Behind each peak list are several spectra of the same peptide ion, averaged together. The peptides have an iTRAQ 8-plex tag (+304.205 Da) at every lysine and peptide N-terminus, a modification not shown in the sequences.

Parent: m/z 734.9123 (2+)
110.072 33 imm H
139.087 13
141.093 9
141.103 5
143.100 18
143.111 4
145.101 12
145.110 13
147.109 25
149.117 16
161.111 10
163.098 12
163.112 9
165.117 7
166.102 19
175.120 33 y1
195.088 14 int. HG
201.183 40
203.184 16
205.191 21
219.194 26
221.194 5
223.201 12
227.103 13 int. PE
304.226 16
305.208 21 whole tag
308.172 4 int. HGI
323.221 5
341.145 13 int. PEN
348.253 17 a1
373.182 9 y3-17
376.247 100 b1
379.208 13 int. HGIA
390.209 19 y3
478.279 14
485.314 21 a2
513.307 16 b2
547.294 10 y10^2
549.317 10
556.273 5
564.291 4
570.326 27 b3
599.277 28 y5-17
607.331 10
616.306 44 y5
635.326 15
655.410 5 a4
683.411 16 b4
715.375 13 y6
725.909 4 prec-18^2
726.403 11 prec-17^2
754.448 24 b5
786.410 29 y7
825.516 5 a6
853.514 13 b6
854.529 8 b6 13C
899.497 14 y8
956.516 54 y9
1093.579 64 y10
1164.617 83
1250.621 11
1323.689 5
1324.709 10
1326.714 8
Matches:
* AHGIAVPENTR, probability 99%
Modifications: only the fixed ones; Cleavages seen: 8 of 10; From protein: 2-dehydropantoate 2-reductase (panE, P0A9J4); Protein positions: 270-280

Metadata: Biological source: Escherichia coli. The peptide ions were fragmented by HCD.